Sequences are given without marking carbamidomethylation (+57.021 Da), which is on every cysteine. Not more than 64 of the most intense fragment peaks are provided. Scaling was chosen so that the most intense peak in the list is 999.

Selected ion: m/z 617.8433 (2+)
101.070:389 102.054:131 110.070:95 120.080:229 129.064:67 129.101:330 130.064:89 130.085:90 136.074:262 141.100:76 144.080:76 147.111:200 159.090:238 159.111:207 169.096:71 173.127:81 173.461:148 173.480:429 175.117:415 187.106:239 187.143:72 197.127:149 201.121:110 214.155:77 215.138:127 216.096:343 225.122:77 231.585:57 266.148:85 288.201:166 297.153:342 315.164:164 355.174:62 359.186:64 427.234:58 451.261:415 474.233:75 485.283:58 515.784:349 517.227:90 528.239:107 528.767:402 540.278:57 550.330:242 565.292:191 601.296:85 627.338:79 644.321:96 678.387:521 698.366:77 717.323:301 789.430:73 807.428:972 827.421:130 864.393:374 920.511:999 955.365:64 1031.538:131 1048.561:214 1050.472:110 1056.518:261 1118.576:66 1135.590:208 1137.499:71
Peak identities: 175.12 y1 | 288.20 y2 | 451.26 y3 | 550.33 y4 | 678.39 y5 | 807.43 y6 | 920.51 y7 | 1048.56 y8 | 1135.59 y9 | 187.11 b2 | 315.16 b3 | 1031.54 y8-NH3 | 515.78 y8-H2O++ | 1118.58 y9-NH3 | 169.10 b2-H2O | 297.15 b3-H2O | 159.11 a2 | 216.10 internal SQ | 101.07 imm(Q) | 102.05 imm(E) | 136.07 imm(Y)
Best candidate: VSQLEQVYIR (99%)
Chemical formula: C55H91N15O17
Calculated monoisotopic mass: 1233.6717 Da
Bond coverage: 9 of 9
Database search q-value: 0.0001
Neutral mass: 1233.672 Da

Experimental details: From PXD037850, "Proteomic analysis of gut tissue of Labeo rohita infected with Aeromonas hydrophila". Source organism: Labeo rohita. The peptides result from digestion with trypsin. Instrument used: Orbitrap Fusion. Fragmentation used: HCD.